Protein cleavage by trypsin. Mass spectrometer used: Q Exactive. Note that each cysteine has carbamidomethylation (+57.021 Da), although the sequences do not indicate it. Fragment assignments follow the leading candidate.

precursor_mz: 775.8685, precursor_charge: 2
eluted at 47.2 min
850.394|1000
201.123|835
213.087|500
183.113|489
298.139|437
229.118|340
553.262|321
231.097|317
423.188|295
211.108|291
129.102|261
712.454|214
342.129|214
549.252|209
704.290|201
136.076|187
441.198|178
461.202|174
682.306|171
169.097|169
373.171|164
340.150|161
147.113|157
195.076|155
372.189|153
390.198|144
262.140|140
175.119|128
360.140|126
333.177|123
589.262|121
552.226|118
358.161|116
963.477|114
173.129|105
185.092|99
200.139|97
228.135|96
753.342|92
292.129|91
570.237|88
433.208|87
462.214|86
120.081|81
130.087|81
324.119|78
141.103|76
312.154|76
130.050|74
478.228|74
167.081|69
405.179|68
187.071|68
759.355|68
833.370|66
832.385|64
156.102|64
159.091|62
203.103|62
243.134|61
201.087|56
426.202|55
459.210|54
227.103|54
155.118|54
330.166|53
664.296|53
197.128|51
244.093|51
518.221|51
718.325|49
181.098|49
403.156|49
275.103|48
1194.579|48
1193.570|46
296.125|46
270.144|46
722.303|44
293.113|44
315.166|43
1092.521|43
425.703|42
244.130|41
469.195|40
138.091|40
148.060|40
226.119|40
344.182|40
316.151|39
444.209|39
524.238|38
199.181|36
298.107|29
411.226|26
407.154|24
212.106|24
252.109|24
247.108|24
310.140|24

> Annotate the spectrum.
y1 +K (147.113), y2 +D (262.140), y3 +Q (390.198), y4 +Y (553.262), y5 +E (682.306), y6 +A (753.342), y7 +P (850.394), y7++ (425.703), y8 +I (963.477), y9 +E (1092.521), y10 +T (1193.570), b2 +EV (229.118), b3 +E (358.161), b4 +T (459.210), y1-H2O (129.102), y1-NH3 (130.087), y2-H2O (244.130), y3-H2O (372.189), y3-NH3 (373.171), y5-H2O (664.296), y7-H2O (832.385), y7-NH3 (833.370), b2-H2O (211.108), b3-H2O (340.150), b4-H2O (441.198), b5-H2O (570.237), a2 (201.123), a3 (330.166), int PA-CO (141.103), int PA (169.097), int AE (201.087), int ET-CO (203.103), int ET-H2O (213.087), int ET (231.097), int EI (243.134), int QD (244.093), int EY-H2O (275.103), int YQ (292.129), int EY (293.113), int PAE (298.139), int ETE-H2O (342.129), int TEI (344.182), int ETE (360.140), int YQD (407.154), int EIPA (411.226), int PAEY (461.202), int PAEYQ (589.262), int PAEYQD (704.290), Y immonium (136.076), y10 M+1 (1194.579)

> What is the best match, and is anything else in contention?
EVETEIPAEYQDK
Conf.: almost certain, 99%
Close rivals: nothing close